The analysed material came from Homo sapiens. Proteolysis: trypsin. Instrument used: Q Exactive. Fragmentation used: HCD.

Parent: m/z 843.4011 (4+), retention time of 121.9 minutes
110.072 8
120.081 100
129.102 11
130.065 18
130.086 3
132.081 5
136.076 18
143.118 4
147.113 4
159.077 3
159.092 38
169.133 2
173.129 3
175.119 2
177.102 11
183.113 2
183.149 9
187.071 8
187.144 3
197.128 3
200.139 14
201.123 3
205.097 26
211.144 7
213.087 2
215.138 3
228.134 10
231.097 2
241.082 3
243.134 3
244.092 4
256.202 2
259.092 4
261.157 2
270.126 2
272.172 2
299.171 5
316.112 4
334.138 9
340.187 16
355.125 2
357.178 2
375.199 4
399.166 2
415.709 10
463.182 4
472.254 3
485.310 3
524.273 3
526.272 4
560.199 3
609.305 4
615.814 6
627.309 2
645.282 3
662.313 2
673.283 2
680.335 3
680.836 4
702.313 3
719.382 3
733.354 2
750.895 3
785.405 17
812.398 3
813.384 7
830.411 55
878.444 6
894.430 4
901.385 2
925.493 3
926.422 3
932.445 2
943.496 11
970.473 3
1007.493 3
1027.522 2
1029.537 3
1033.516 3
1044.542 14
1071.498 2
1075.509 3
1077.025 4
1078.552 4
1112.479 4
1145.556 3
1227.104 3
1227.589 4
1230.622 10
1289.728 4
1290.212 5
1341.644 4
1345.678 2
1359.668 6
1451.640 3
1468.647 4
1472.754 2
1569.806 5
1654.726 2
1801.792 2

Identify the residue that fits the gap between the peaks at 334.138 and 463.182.
Between the peaks lies a gap of 129.044, matching glutamate (E), for which the residue mass is 129.043.

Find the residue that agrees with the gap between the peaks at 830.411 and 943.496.
The separation is 113.085, consistent with leucine or isoleucine (L/I) at residue mass 113.084.

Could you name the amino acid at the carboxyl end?
Residue: lysine (K).

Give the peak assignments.
147.113 y(1); 261.157 y(2); 375.199 y(3); 733.354 y(6); 830.411 y(7); 415.709 y(7)^2; 943.496 y(8); 472.254 y(8)^2; 1044.542 y(9); 1230.622 y(10); 615.814 y(10)^2; 1359.668 y(11); 680.335 y(11)^2; 1472.754 y(12); 1569.806 y(13); 785.405 y(13)^2; 878.444 y(14)^2; 1033.516 y(16)^2; 1077.025 y(17)^2; 1145.556 y(18)^2; 894.430 y(21)^3; 205.097 b(2); 334.138 b(3); 463.182 b(4); 1468.647 b(12); 1801.792 b(14); 129.102 y(1)-18; 130.086 y(1)-17; 812.398 y(7)-18; 813.384 y(7)-17; 925.493 y(8)-18; 1027.522 y(9)-17; 1341.644 y(11)-18; 560.199 b(5)-17; 673.283 b(6)-17; 177.102 a(2); 159.077 GE-28 internal; 183.149 PL-28 internal; 187.071 GE internal; 187.144 TI-28 internal; 197.128 TI-18 internal; 200.139 NI-28 internal; 211.144 PL internal; 215.138 TI internal; 228.134 NI internal; 231.097 EE-28 internal; 241.082 EE-18 internal; 243.134 IE internal; 244.092 EN internal; 259.092 EE internal; 316.112 GEE internal; 340.187 PLE internal; 357.178 ENI internal; 627.309 PLEWT internal; 110.072 immonium H; 120.081 immonium F; 136.076 immonium Y; 159.092 immonium W; 680.836 y(11)^2 iso1

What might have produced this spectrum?
FGEENIEVYHSYFWPLEWTIPSRDNNK
Certainty: 99%